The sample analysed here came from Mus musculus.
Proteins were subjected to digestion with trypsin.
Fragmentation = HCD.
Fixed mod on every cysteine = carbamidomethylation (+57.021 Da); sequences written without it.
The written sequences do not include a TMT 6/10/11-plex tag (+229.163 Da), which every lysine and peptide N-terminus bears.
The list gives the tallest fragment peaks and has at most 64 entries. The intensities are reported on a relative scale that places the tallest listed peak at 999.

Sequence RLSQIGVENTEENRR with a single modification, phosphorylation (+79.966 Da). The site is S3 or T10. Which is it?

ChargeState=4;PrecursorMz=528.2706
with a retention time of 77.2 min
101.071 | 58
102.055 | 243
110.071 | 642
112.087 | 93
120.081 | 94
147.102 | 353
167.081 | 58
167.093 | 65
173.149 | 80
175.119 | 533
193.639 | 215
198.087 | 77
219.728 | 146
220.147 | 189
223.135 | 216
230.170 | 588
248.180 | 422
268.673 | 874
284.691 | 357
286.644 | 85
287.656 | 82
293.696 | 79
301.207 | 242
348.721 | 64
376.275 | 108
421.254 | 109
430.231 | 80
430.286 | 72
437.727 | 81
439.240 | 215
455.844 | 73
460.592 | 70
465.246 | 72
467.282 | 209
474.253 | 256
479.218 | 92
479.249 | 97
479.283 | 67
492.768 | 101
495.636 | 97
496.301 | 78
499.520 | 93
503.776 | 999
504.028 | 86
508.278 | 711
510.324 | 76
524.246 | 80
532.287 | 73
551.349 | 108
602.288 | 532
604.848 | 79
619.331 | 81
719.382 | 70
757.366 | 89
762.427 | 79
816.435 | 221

y8++ at 524.246 and y10++ at 602.288: consistent with S3, not with T10. The modification is located at S3, i.e. RLS[Phospho]QIGVENTEENRR.

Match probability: 0.99
Peak labels: 175.119 y1 +R, 223.135 y3++ +NR, 287.656 y4++ +E, 524.246 y8++, 602.288 y10++ +GV, 193.639 b1++ +R, 757.366 y13-H3PO4++, 284.691 b3-H3PO4++, 348.721 b4-H3PO4++, 474.253 b6-NH3++, 604.848 b9-H3PO4++, 503.776 p-H3PO4++++, 101.071 imm. Q, 102.055 imm. E, 112.087 imm. R-NH3, 230.170 tag ion, 504.028 p-H3PO4++++ M+1